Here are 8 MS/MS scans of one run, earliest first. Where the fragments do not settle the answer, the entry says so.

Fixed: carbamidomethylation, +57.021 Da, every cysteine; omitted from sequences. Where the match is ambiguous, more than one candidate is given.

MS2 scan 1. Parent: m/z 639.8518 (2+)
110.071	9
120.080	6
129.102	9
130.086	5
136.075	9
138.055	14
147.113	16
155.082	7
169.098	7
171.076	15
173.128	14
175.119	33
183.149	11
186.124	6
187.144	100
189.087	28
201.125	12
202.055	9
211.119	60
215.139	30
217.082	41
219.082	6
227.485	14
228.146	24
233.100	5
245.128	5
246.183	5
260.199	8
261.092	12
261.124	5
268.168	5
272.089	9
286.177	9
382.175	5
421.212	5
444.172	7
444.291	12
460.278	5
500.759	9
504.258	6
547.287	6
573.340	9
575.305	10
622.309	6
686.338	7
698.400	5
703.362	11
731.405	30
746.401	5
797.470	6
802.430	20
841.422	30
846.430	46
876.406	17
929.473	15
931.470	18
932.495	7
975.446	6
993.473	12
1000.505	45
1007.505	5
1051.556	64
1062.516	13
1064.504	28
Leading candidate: ARPIPYVYGSR
Conf.: high, 99%
Share of listed intensity explained: 25%; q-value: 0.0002; Precursor neutral mass: 1277.689 Da; Order not shown by the fragments: A1-R2, P3-I4, Y8-S10
Fragment assignments:
110.071	9	unknown
120.080	6	unknown
129.102	9	unknown
130.086	5	unknown
136.075	9	imm. Y
138.055	14	unknown
147.113	16	unknown
155.082	7	unknown
169.098	7	unknown
171.076	15	unknown
173.128	14	unknown
175.119	33	y1
183.149	11	unknown
186.124	6	unknown
187.144	100	unknown
189.087	28	unknown
201.125	12	unknown
202.055	9	unknown
211.119	60	b2-17
215.139	30	unknown
217.082	41	unknown
219.082	6	unknown
227.485	14	unknown
228.146	24	b2
233.100	5	unknown
245.128	5	y2-17
246.183	5	unknown
260.199	8	unknown
261.092	12	unknown
261.124	5	unknown
268.168	5	b5^2
272.089	9	unknown
286.177	9	unknown
382.175	5	unknown
421.212	5	y7^2
444.172	7	unknown
444.291	12	unknown
460.278	5	unknown
500.759	9	b9-17^2
504.258	6	unknown
547.287	6	unknown
573.340	9	unknown
575.305	10	unknown
622.309	6	unknown
686.338	7	unknown
698.400	5	b6
703.362	11	unknown
731.405	30	unknown
746.401	5	unknown
797.470	6	b7
802.430	20	unknown
841.422	30	y7
846.430	46	unknown
876.406	17	unknown
929.473	15	unknown
931.470	18	unknown
932.495	7	unknown
975.446	6	unknown
993.473	12	unknown
1000.505	45	unknown
1007.505	5	unknown
1051.556	64	y9
1062.516	13	unknown
1064.504	28	unknown
Further peaks fit a co-eluting peptide: SEMEVQDAELK/2 at m/z 639.80, with 147.113: y1, 217.082: b2, 260.199: y2, 460.278: y4, 575.305: y5, 703.362: y6, 802.430: y7, 931.470: y8, 1062.516: y9

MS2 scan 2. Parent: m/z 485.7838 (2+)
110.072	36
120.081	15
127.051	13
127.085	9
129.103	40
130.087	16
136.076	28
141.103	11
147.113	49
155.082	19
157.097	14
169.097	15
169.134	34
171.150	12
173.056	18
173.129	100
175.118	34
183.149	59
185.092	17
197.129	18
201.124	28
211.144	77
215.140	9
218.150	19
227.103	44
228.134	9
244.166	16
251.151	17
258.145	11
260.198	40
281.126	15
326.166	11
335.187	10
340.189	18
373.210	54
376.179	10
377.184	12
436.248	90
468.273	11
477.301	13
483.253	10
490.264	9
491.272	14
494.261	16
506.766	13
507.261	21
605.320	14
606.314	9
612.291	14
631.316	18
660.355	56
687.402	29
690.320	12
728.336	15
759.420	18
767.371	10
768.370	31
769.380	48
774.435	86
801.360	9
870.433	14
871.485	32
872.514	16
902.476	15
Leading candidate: VPSGLQELK
Conf.: high, 99%
Share of listed intensity explained: 29%; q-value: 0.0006; Precursor neutral mass: 969.553 Da; Order not shown by the fragments: G4-E7
Fragment assignments:
110.072	36	unknown
120.081	15	unknown
127.051	13	unknown
127.085	9	unknown
129.103	40	y1-18
130.087	16	y1-17
136.076	28	unknown
141.103	11	unknown
147.113	49	y1
155.082	19	unknown
157.097	14	unknown
169.097	15	unknown
169.134	34	a2
171.150	12	unknown
173.056	18	unknown
173.129	100	unknown
175.118	34	unknown
183.149	59	unknown
185.092	17	unknown
197.129	18	b2
201.124	28	unknown
211.144	77	unknown
215.140	9	unknown
218.150	19	unknown
227.103	44	unknown
228.134	9	unknown
244.166	16	unknown
251.151	17	unknown
258.145	11	int(SGL)
260.198	40	y2
281.126	15	unknown
326.166	11	unknown
335.187	10	unknown
340.189	18	unknown
373.210	54	unknown
376.179	10	unknown
377.184	12	unknown
436.248	90	y8^2
468.273	11	unknown
477.301	13	unknown
483.253	10	int(PSGLQ)
490.264	9	unknown
491.272	14	unknown
494.261	16	unknown
506.766	13	unknown
507.261	21	unknown
605.320	14	unknown
606.314	9	unknown
612.291	14	unknown
631.316	18	unknown
660.355	56	unknown
687.402	29	y6
690.320	12	unknown
728.336	15	unknown
759.420	18	unknown
767.371	10	unknown
768.370	31	unknown
769.380	48	unknown
774.435	86	y7
801.360	9	unknown
870.433	14	unknown
871.485	32	y8
872.514	16	unknown
902.476	15	unknown

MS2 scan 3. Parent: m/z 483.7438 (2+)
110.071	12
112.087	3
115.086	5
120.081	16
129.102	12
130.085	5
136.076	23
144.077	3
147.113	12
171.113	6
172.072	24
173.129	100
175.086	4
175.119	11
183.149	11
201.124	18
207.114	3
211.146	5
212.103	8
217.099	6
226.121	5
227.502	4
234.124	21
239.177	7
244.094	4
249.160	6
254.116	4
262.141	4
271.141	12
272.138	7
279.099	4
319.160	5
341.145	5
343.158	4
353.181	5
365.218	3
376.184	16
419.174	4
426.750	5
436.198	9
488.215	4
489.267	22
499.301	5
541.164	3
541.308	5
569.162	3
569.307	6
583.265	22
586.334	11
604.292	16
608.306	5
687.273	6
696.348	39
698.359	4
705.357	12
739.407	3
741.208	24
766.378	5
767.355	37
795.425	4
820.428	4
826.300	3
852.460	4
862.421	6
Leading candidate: NGVLFCTR
Conf.: high, 99%
Share of listed intensity explained: 22%; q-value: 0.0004; Precursor neutral mass: 965.473 Da; Order not shown by the fragments: N1-G2, C6-T7
Fragment assignments:
110.071	12	unknown
112.087	3	imm. R-17
115.086	5	unknown
120.081	16	imm. F
129.102	12	unknown
130.085	5	unknown
136.076	23	unknown
144.077	3	a2
147.113	12	unknown
171.113	6	unknown
172.072	24	b2
173.129	100	unknown
175.086	4	unknown
175.119	11	y1
183.149	11	unknown
201.124	18	unknown
207.114	3	unknown
211.146	5	unknown
212.103	8	unknown
217.099	6	unknown
226.121	5	unknown
227.502	4	unknown
234.124	21	unknown
239.177	7	unknown
244.094	4	unknown
249.160	6	unknown
254.116	4	b3-17
262.141	4	unknown
271.141	12	b3
272.138	7	unknown
279.099	4	unknown
319.160	5	unknown
341.145	5	unknown
343.158	4	unknown
353.181	5	unknown
365.218	3	unknown
376.184	16	unknown
419.174	4	y3-17
426.750	5	unknown
436.198	9	y3
488.215	4	unknown
489.267	22	unknown
499.301	5	unknown
541.164	3	unknown
541.308	5	unknown
569.162	3	unknown
569.307	6	unknown
583.265	22	y4
586.334	11	unknown
604.292	16	unknown
608.306	5	unknown
687.273	6	unknown
696.348	39	y5
698.359	4	unknown
705.357	12	unknown
739.407	3	unknown
741.208	24	unknown
766.378	5	unknown
767.355	37	unknown
795.425	4	y6
820.428	4	unknown
826.300	3	unknown
852.460	4	unknown
862.421	6	unknown

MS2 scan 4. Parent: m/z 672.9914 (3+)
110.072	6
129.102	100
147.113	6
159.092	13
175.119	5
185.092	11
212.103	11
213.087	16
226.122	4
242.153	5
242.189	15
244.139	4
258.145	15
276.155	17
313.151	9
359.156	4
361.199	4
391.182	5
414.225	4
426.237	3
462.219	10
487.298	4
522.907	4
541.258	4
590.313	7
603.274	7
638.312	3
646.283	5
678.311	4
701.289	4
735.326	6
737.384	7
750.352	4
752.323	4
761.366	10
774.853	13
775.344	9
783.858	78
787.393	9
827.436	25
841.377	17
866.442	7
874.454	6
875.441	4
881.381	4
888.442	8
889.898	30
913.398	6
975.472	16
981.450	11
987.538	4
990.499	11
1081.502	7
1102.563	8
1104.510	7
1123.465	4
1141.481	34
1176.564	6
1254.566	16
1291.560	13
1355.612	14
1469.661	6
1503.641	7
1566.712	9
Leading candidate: KYEAPDHWYPQDLQAR
Conf.: fairly high, 90%
Share of listed intensity explained: 12%; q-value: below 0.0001; Precursor neutral mass: 2015.952 Da; Order not shown by the fragments: K1-H7, P10-D12, L13-A15
Fragment assignments:
110.072	6	imm. H
129.102	100	unknown
147.113	6	unknown
159.092	13	imm. W
175.119	5	y1
185.092	11	unknown
212.103	11	unknown
213.087	16	unknown
226.122	4	unknown
242.153	5	unknown
242.189	15	unknown
244.139	4	unknown
258.145	15	unknown
276.155	17	unknown
313.151	9	unknown
359.156	4	unknown
361.199	4	unknown
391.182	5	unknown
414.225	4	y7^2
426.237	3	unknown
462.219	10	unknown
487.298	4	y4
522.907	4	unknown
541.258	4	unknown
590.313	7	unknown
603.274	7	unknown
638.312	3	unknown
646.283	5	unknown
678.311	4	unknown
701.289	4	unknown
735.326	6	unknown
737.384	7	unknown
750.352	4	unknown
752.323	4	unknown
761.366	10	unknown
774.853	13	unknown
775.344	9	unknown
783.858	78	unknown
787.393	9	unknown
827.436	25	y7
841.377	17	b7
866.442	7	unknown
874.454	6	unknown
875.441	4	unknown
881.381	4	unknown
888.442	8	unknown
889.898	30	unknown
913.398	6	unknown
975.472	16	unknown
981.450	11	unknown
987.538	4	unknown
990.499	11	y8
1081.502	7	unknown
1102.563	8	unknown
1104.510	7	unknown
1123.465	4	unknown
1141.481	34	unknown
1176.564	6	unknown
1254.566	16	unknown
1291.560	13	unknown
1355.612	14	unknown
1469.661	6	unknown
1503.641	7	unknown
1566.712	9	unknown
Further peaks fit a co-eluting peptide: DKDLINTANWR/2 at m/z 673.35, with 359.156: b3, 361.199: y2, 761.366: y6, 874.454: y7, 987.538: y8, 1102.563: y9

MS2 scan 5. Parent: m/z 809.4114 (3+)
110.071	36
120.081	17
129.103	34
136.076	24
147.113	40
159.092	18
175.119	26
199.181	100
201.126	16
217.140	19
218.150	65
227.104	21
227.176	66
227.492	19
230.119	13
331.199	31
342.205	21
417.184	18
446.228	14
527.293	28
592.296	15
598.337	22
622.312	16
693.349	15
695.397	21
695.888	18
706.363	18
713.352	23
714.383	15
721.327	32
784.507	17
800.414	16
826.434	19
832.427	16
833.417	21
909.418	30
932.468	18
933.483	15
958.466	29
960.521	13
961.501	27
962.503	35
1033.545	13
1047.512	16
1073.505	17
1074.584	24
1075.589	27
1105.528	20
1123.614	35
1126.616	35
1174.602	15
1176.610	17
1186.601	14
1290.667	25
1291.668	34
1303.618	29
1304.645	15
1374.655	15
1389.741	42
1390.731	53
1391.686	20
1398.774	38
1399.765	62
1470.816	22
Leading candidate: RPPEPEPELEEPSLLDAPAPSR
Conf.: fairly high, 90%
Share of listed intensity explained: 12%; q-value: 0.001; Precursor neutral mass: 2425.212 Da; Order not shown by the fragments: R1-E6, P7-E11, P12-L14, P18-S21
Fragment assignments:
110.071	36	unknown
120.081	17	unknown
129.103	34	unknown
136.076	24	unknown
147.113	40	unknown
159.092	18	unknown
175.119	26	y1
199.181	100	unknown
201.126	16	unknown
217.140	19	unknown
218.150	65	unknown
227.104	21	unknown
227.176	66	unknown
227.492	19	unknown
230.119	13	unknown
331.199	31	unknown
342.205	21	unknown
417.184	18	unknown
446.228	14	unknown
527.293	28	y5
592.296	15	unknown
598.337	22	y6
622.312	16	unknown
693.349	15	unknown
695.397	21	unknown
695.888	18	unknown
706.363	18	b6
713.352	23	y7
714.383	15	unknown
721.327	32	unknown
784.507	17	unknown
800.414	16	unknown
826.434	19	y8
832.427	16	unknown
833.417	21	unknown
909.418	30	unknown
932.468	18	unknown
933.483	15	unknown
958.466	29	unknown
960.521	13	unknown
961.501	27	unknown
962.503	35	unknown
1033.545	13	unknown
1047.512	16	unknown
1073.505	17	unknown
1074.584	24	unknown
1075.589	27	unknown
1105.528	20	unknown
1123.614	35	y11
1126.616	35	unknown
1174.602	15	unknown
1176.610	17	unknown
1186.601	14	unknown
1290.667	25	unknown
1291.668	34	unknown
1303.618	29	b11
1304.645	15	unknown
1374.655	15	unknown
1389.741	42	unknown
1390.731	53	unknown
1391.686	20	unknown
1398.774	38	unknown
1399.765	62	unknown
1470.816	22	unknown

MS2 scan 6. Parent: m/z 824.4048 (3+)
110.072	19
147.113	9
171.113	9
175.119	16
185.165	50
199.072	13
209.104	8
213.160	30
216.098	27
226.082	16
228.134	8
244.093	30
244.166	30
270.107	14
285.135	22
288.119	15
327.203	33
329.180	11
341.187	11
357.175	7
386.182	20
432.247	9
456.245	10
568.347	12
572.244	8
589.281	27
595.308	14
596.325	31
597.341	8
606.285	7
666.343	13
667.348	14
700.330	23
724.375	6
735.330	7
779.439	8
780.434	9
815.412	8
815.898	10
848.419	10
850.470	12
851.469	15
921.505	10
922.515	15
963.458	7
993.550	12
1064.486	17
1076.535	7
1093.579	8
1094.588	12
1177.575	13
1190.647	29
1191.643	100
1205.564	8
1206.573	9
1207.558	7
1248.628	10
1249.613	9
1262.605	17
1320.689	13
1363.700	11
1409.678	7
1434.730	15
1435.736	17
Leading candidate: ESAVFDAVMICSGHHVYPNIPK
Conf.: low, 60%
Next best: anything else, low, 40%
Precursor neutral mass: 2470.193 Da
Fragment assignments:
110.072	19	imm. H
147.113	9	y1
171.113	9	unknown
175.119	16	unknown
185.165	50	unknown
199.072	13	b2-18
209.104	8	unknown
213.160	30	unknown
216.098	27	unknown
226.082	16	unknown
228.134	8	unknown
244.093	30	unknown
244.166	30	y2
270.107	14	b3-18
285.135	22	unknown
288.119	15	b3
327.203	33	unknown
329.180	11	unknown
341.187	11	unknown
357.175	7	unknown
386.182	20	unknown
432.247	9	unknown
456.245	10	unknown
568.347	12	y5
572.244	8	unknown
589.281	27	unknown
595.308	14	unknown
596.325	31	unknown
597.341	8	unknown
606.285	7	unknown
666.343	13	unknown
667.348	14	unknown
700.330	23	unknown
724.375	6	unknown
735.330	7	unknown
779.439	8	unknown
780.434	9	unknown
815.412	8	unknown
815.898	10	unknown
848.419	10	unknown
850.470	12	unknown
851.469	15	unknown
921.505	10	unknown
922.515	15	unknown
963.458	7	unknown
993.550	12	unknown
1064.486	17	unknown
1076.535	7	unknown
1093.579	8	unknown
1094.588	12	unknown
1177.575	13	unknown
1190.647	29	unknown
1191.643	100	unknown
1205.564	8	unknown
1206.573	9	unknown
1207.558	7	unknown
1248.628	10	unknown
1249.613	9	unknown
1262.605	17	unknown
1320.689	13	unknown
1363.700	11	unknown
1409.678	7	unknown
1434.730	15	unknown
1435.736	17	unknown
Further peaks fit a co-eluting peptide: VINEPTAAALAYGLDK/2 at m/z 823.45, with 213.160: b2, 327.203: b3, 432.247: y4, 456.245: b4, 595.308: y5, 666.343: y6, 850.470: y8, 921.505: y9, 1190.647: y12

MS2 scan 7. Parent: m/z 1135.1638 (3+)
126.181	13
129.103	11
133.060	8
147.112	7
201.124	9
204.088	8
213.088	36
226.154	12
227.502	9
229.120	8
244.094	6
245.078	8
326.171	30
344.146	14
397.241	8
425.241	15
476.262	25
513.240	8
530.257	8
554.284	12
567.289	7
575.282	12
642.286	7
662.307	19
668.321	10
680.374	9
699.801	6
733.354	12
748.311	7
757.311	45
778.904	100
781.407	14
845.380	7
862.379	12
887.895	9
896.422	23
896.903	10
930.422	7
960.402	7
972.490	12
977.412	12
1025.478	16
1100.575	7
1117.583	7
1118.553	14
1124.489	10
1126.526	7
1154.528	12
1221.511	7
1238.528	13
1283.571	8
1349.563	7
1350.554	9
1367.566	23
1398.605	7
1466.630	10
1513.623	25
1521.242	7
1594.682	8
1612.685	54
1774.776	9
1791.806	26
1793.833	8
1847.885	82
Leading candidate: TPKPEDIDEEEDDVPDLVENFDEASKNEAN
Conf.: high, 98%
Share of listed intensity explained: 63%; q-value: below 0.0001; Precursor neutral mass: 3402.470 Da; Order not shown by the fragments: T1-D6, P15-L17, K26-A29
Fragment assignments:
126.181	13	unknown
129.103	11	unknown
133.060	8	y1
147.112	7	unknown
201.124	9	int(DI-28)
204.088	8	unknown
213.088	36	int(PD)
226.154	12	int(PK)
227.502	9	unknown
229.120	8	int(DI)
244.094	6	int(EN)
245.078	8	int(ED)
326.171	30	int(PDL)
344.146	14	int(DID)
397.241	8	unknown
425.241	15	int(VPDL)
476.262	25	unknown
513.240	8	b9^2
530.257	8	unknown
554.284	12	int(PDLVE)
567.289	7	unknown
575.282	12	y5
642.286	7	b11^2
662.307	19	y6
668.321	10	b6
680.374	9	unknown
699.801	6	b12^2
733.354	12	y7
748.311	7	b13-18^2
757.311	45	b13^2
778.904	100	unknown
781.407	14	b7
845.380	7	y8-17
862.379	12	y8
887.895	9	y16-17^2
896.422	23	b8
896.903	10	unknown
930.422	7	unknown
960.402	7	y9-17
972.490	12	unknown
977.412	12	y9
1025.478	16	b9
1100.575	7	unknown
1117.583	7	unknown
1118.553	14	unknown
1124.489	10	y10
1126.526	7	a10
1154.528	12	b10
1221.511	7	y11-17
1238.528	13	y11
1283.571	8	b11
1349.563	7	y12-18
1350.554	9	y12-17
1367.566	23	y12
1398.605	7	b12
1466.630	10	y13
1513.623	25	b13
1521.242	7	unknown
1594.682	8	b14-18
1612.685	54	b14
1774.776	9	y16-17
1791.806	26	y16
1793.833	8	unknown
1847.885	82	unknown

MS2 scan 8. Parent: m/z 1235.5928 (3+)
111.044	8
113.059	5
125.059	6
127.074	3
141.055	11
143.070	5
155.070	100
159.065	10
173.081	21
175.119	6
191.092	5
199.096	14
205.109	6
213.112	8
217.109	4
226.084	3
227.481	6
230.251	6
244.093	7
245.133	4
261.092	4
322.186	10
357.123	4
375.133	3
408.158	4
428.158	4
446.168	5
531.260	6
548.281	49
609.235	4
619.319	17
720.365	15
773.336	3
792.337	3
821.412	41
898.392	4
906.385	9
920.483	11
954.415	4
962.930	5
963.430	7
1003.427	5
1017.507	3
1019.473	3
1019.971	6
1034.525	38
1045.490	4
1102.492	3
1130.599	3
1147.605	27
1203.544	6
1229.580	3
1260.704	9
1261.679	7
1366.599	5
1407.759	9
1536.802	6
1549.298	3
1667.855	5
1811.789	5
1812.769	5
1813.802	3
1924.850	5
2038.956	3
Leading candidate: ENMAYTVECLRDDVDILMEFLLNVTTAPEFR
Conf.: high, 99%
Share of listed intensity explained: 57%; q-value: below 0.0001; Precursor neutral mass: 3703.757 Da; Order not shown by the fragments: E1-N2, T6-D15, P28-E29
Fragment assignments:
111.044	8	unknown
113.059	5	unknown
125.059	6	unknown
127.074	3	unknown
141.055	11	unknown
143.070	5	unknown
155.070	100	unknown
159.065	10	unknown
173.081	21	unknown
175.119	6	y1
191.092	5	unknown
199.096	14	unknown
205.109	6	unknown
213.112	8	unknown
217.109	4	y3-18^2
226.084	3	b2-18
227.481	6	unknown
230.251	6	unknown
244.093	7	b2
245.133	4	int(LM)
261.092	4	int(ME)
322.186	10	y2
357.123	4	b3-18
375.133	3	b3
408.158	4	int(MEF)
428.158	4	b4-18
446.168	5	b4
531.260	6	y4-17
548.281	49	y4
609.235	4	b5
619.319	17	y5
720.365	15	y6
773.336	3	unknown
792.337	3	b7-17
821.412	41	y7
898.392	4	unknown
906.385	9	b15^2
920.483	11	y8
954.415	4	b16-17^2
962.930	5	b16^2
963.430	7	b16^2 13C
1003.427	5	unknown
1017.507	3	y9-17
1019.473	3	b17^2
1019.971	6	b17^2 13C
1034.525	38	y9
1045.490	4	unknown
1102.492	3	unknown
1130.599	3	y10-17
1147.605	27	y10
1203.544	6	unknown
1229.580	3	p-18^3
1260.704	9	y11
1261.679	7	unknown
1366.599	5	unknown
1407.759	9	y12
1536.802	6	y13
1549.298	3	unknown
1667.855	5	y14
1811.789	5	b15
1812.769	5	unknown
1813.802	3	unknown
1924.850	5	b16
2038.956	3	unknown

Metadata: Taxonomy: Bos taurus. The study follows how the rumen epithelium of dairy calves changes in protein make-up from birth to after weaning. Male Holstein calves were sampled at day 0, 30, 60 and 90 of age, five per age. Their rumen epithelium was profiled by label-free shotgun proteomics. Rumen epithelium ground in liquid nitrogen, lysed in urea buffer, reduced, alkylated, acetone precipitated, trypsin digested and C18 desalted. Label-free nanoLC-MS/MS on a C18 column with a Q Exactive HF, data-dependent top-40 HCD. Digestion of the proteins employed trypsin. The fragmentation method was HCD, and the measurements were made on Q Exactive HF.